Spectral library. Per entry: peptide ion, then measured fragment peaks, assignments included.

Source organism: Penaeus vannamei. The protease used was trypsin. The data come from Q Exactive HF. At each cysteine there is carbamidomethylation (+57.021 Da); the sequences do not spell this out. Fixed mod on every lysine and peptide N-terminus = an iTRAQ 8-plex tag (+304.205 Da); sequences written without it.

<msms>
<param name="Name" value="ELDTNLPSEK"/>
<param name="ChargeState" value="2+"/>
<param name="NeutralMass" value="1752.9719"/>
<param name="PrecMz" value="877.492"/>
<mz>110.071 136.075 139.086 141.093 143.099 143.110 145.100 145.110 147.109 149.116 157.097 158.080 159.104 160.088 161.110 163.111 171.076 175.119 201.182 203.183 205.190 212.103 219.193 221.194 223.200 290.145 305.208 323.217 326.144 376.243 409.182 427.191 434.252 451.315 489.330 508.253 546.257 547.339 577.307 580.362 654.344 660.385 662.364 763.418 764.335 764.447 776.413 796.427 849.456 859.459 860.433 868.477 869.471 879.440 962.535 990.539 1092.629 1095.609 1321.714 1432.761 1449.768 1450.773 1535.795 1536.796</mz>
<abundance>113 72 97 189 273 75 307 164 192 67 80 139 92 106 95 169 101 208 999 181 69 120 777 150 78 103 251 132 155 67 177 141 691 389 105 79 151 169 62 62 101 248 396 108 199 345 60 80 97 112 85 62 86 77 96 339 82 89 70 92 168 180 61 66</abundance>
<assignment>"" "" "" "" "" "" "" "" "" "" "" "" "" "" "" "" "" "" "" "" "" "" "" "" "" "" "" "" "" "" "" "" "b1" "y1" "" "" "" "b2" "" "y2" "" "" "b3" "b4" "" "y4" "" "" "" "b5-H2O" "b5-NH3" "precursor-H2O²⁺" "" "" "" "b6" "y7" "" "" "" "" "" "" ""</assignment>
</msms>
Probability correct: 99%

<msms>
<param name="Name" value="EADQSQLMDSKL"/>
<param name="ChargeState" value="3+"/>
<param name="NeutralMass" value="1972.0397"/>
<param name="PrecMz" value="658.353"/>
<mz>101.071 104.053 110.071 129.065 133.043 136.075 139.086 141.093 143.099 145.099 145.110 147.076 147.109 157.097 158.080 159.103 160.087 163.097 163.111 175.119 187.071 198.087 201.182 203.183 205.144 216.097 217.137 219.192 221.194 244.094 253.077 305.209 323.217 374.690 400.235 409.200 417.713 418.207 418.288 434.252 435.203 451.314 473.228 505.289 538.776 539.276 553.339 564.397 597.335 617.353 620.315 622.314 637.338 651.431 748.373 766.461 817.395 818.387 835.413 897.499 945.453 963.464 1010.590 1076.550</mz>
<abundance>413 316 631 164 166 406 160 230 363 503 165 139 234 163 467 147 534 324 537 648 161 143 969 307 408 327 135 960 212 166 146 534 279 252 253 541 150 344 162 897 498 420 152 467 145 148 338 318 139 153 999 165 170 550 724 708 293 137 351 621 185 953 279 276</abundance>
<assignment>"Q immonium" "M immonium" "" "" "" "" "" "" "" "" "" "" "" "" "" "" "" "" "" "" "" "" "" "" "" "" "" "" "" "" "" "tag ion" "" "" "" "" "" "" "" "b1" "" "" "" "b2" "" "" "" "y2" "" "" "b3" "" "" "y3" "b4" "y4" "b5-H2O" "b5-NH3" "b5" "y5" "b6-H2O" "b6" "y6" "b7"</assignment>
</msms>
Probability correct: 99%

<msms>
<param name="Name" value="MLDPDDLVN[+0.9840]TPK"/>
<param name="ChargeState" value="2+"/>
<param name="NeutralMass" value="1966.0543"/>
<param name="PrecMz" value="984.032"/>
<mz>110.072 136.075 141.093 143.101 143.110 145.098 145.110 147.109 157.097 161.110 163.111 175.119 201.182 203.183 205.190 219.192 219.291 221.194 227.104 244.166 253.079 284.177 305.208 328.113 330.183 348.194 404.272 408.255 413.214 418.290 426.770 436.250 441.201 451.315 476.303 483.311 521.339 546.260 547.364 548.368 549.334 564.843 600.362 618.862 628.340 631.407 649.414 657.385 663.358 664.361 685.901 698.903 764.445 863.510 876.435 965.519 991.465 1104.548 1203.616 1238.578 1303.704 1318.646 1420.700 1438.676</mz>
<abundance>51 50 76 172 72 201 115 55 52 56 84 166 526 111 37 350 76 87 33 44 52 44 196 48 46 107 39 87 41 33 102 441 43 369 40 40 50 39 35 657 205 47 46 46 50 52 381 77 49 999 44 106 170 35 72 35 158 79 82 40 70 101 39 44</abundance>
<assignment>"" "" "" "" "" "" "" "" "" "" "" "" "" "" "" "" "" "" "" "" "" "" "" "internal DPD" "" "" "" "a1" "" "" "" "b1" "" "y1" "" "" "a2" "" "" "y2" "b2" "" "" "" "" "y3-H2O" "y3" "" "" "b3" "" "" "y4" "y5" "b5" "" "b6" "b7" "b8" "" "y9" "b9" "" ""</assignment>
</msms>
Probability correct: 99%

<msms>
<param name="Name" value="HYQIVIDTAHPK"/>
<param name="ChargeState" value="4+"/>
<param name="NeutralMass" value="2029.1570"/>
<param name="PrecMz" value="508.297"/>
<mz>101.071 102.055 110.071 133.061 136.075 139.086 141.093 143.099 145.099 147.110 149.116 153.107 157.097 158.081 159.103 160.088 161.110 163.097 163.111 170.117 172.124 174.131 175.119 185.164 201.181 203.183 205.190 219.192 219.252 221.194 221.636 223.200 242.149 253.078 274.685 281.232 299.138 303.166 305.207 323.219 347.241 353.190 367.195 376.243 392.311 393.314 414.269 423.739 442.267 451.313 473.275 505.287 547.305 548.366 576.325 587.325 668.330 705.369 733.388 748.408 775.400 776.406 811.444 889.489</mz>
<abundance>179 142 999 150 800 134 216 130 192 195 89 156 148 187 244 265 75 99 141 207 94 156 209 79 288 213 129 355 102 281 159 133 74 94 174 81 286 96 297 115 167 133 336 127 142 337 95 278 319 591 181 165 86 570 195 81 93 569 80 76 79 744 74 77</abundance>
<assignment>"Q immonium" "" "H immonium" "" "Y immonium" "" "" "" "" "" "" "" "" "" "" "" "" "" "" "" "" "" "" "" "" "" "" "" "" "" "b1²⁺" "" "" "" "y2²⁺" "" "" "b2²⁺" "tag ion" "" "" "" "b3²⁺" "" "" "" "a1" "b4²⁺" "b1" "y1" "b5²⁺" "" "" "y2" "" "b7²⁺" "" "" "b3" "" "" "" "" ""</assignment>
</msms>
Probability correct: 99%

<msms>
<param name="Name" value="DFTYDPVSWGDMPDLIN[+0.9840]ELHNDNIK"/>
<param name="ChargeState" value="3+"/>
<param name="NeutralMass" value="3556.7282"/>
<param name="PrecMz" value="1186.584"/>
<mz>110.072 133.061 136.075 139.086 141.093 143.101 145.100 147.110 149.116 157.097 159.091 159.104 169.133 190.082 197.128 201.183 203.184 205.190 213.087 219.193 221.194 223.200 228.135 253.079 266.149 274.118 284.160 289.152 305.208 325.152 326.172 334.176 343.159 404.277 420.233 424.219 439.255 442.230 446.168 451.313 522.253 522.787 564.397 567.304 642.286 668.355 678.445 701.369 721.442 723.435 793.465 831.416 907.518 908.498 920.487 946.441 1044.569 1097.514 1142.563 1143.552 1211.596 1229.607 1401.724 1587.722</mz>
<abundance>189 127 282 91 225 82 80 154 76 80 241 77 98 86 74 144 337 120 231 133 297 117 68 314 70 95 82 117 168 107 165 76 127 97 478 70 69 120 98 478 80 150 75 125 81 109 154 191 86 79 75 132 184 78 127 999 150 72 255 114 114 100 192 110</abundance>
<assignment>"H immonium" "" "Y immonium" "" "" "" "" "" "" "" "W immonium" "" "internal PV-CO" "" "internal PV" "" "" "" "internal DP" "" "" "" "internal NI" "" "internal PVS-H2O" "internal SW" "internal PVS" "" "" "" "internal PDL" "" "internal DNI" "" "b1" "" "internal PDLI" "" "internal SWGD" "y1" "" "y6²⁺" "y2" "b2" "internal PVSWGD" "b3" "y3" "y9²⁺" "" "" "y4" "b4" "y5" "" "y13²⁺" "b5" "y6" "" "b7" "" "b8-H2O" "b8" "y9" "b11"</assignment>
</msms>
Probability correct: 90%

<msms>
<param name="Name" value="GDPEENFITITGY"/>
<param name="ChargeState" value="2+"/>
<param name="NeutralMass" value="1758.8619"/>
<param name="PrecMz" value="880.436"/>
<mz>102.055 110.071 136.075 139.087 141.093 143.101 143.111 145.099 145.110 147.110 156.077 158.081 159.077 159.092 160.087 161.111 163.111 175.119 182.081 187.144 197.128 201.182 203.184 205.190 211.144 215.139 219.193 221.194 223.200 239.102 253.079 305.209 323.217 340.150 344.197 359.159 361.167 390.298 417.293 418.294 444.237 451.315 477.259 521.342 547.259 548.277 549.335 634.426 654.326 662.419 679.795 703.357 747.517 762.429 775.505 832.400 909.500 946.440 1008.564 1093.505 1206.587 1289.626 1290.646 1358.572</mz>
<abundance>61 136 272 52 85 189 68 265 82 79 65 53 96 70 61 52 96 125 167 143 73 319 108 65 55 182 305 94 61 105 191 258 102 106 49 122 53 117 68 999 53 176 602 103 141 50 668 125 62 742 66 108 57 58 363 127 91 338 71 205 72 84 50 55</abundance>
<assignment>"E immonium" "" "Y immonium" "" "" "" "" "" "" "" "" "" "" "" "" "" "" "" "y1" "" "" "" "" "" "" "" "" "" "" "y2" "" "" "" "y3" "" "" "" "" "" "" "" "" "b2" "" "" "" "" "" "" "" "" "b4" "" "" "" "b5" "" "b6" "" "b7" "b8" "b9-H2O" "" ""</assignment>
</msms>
Probability correct: 99%